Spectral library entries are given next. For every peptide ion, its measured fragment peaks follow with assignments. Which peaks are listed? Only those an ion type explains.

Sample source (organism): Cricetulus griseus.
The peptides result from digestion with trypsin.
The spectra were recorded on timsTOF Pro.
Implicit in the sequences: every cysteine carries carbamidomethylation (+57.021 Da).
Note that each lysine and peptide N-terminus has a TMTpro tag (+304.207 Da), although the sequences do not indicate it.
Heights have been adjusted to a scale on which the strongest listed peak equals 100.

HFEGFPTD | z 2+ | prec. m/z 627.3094
110.072	23	H immonium
120.082	100	F immonium
235.092	3	y2
305.215	2	intact tag
332.146	6	y3
334.140	2	FEG internal
414.280	10	a1
442.273	26	b1
561.346	3	a2
589.340	8	b2
690.390	6	a3
718.383	17	b3
747.408	1	a4
775.406	35	b4
894.479	24	a5
922.477	7	b5
P(correct): 0.98

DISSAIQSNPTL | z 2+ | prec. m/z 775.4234
171.111	46	PT-CO internal
199.106	22	PT internal
212.105	4	NP internal
215.140	6	y2-H2O
233.151	13	y2
330.202	27	y3
420.242	9	b1
444.244	6	y4
505.332	1	a2
531.273	2	y5
533.324	11	b2
620.357	10	b3
641.323	2	y6-H2O
689.377	17	b4-H2O
707.385	25	b4
750.430	14	a5
760.416	22	b5-H2O
778.426	100	b5
863.516	6	a6
891.511	71	b6
991.574	4	a7
1019.569	42	b7
1078.611	3	a8
1088.588	15	b8-H2O
1106.606	24	b8
1192.648	8	a9
1202.636	9	b9-H2O
1203.620	2	b9-NH3
1220.646	28	b9
1401.720	4	b11-NH3
P(correct): 0.99